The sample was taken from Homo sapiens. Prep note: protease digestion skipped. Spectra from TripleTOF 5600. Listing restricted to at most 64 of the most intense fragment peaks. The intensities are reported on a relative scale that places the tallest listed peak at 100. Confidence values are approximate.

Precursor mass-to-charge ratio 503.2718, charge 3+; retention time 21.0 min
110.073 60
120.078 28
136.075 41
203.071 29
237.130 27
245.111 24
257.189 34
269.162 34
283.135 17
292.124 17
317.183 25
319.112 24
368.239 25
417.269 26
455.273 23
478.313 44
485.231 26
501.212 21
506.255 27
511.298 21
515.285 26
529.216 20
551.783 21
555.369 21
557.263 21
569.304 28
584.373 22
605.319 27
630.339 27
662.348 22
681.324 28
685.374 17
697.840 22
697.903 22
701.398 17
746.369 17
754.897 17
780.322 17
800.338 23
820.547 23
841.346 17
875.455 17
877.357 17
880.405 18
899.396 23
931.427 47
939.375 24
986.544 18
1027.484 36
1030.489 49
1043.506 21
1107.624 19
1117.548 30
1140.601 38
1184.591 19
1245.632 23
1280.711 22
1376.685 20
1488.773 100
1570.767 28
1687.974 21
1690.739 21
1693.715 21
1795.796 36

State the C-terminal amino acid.
L/I (leucine or isoleucine).

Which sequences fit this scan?
1) IKVHVGDEDFVHL: 99%

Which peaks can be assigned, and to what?
imm H 110.073 | y9 1030.489 | y8 931.427 | b4 478.313 | b10 1140.601 | y2 269.162 | imm F 120.078 | y5 630.339 | y4 515.285 | y3 368.239 | y12^2 697.840 | b12 1376.685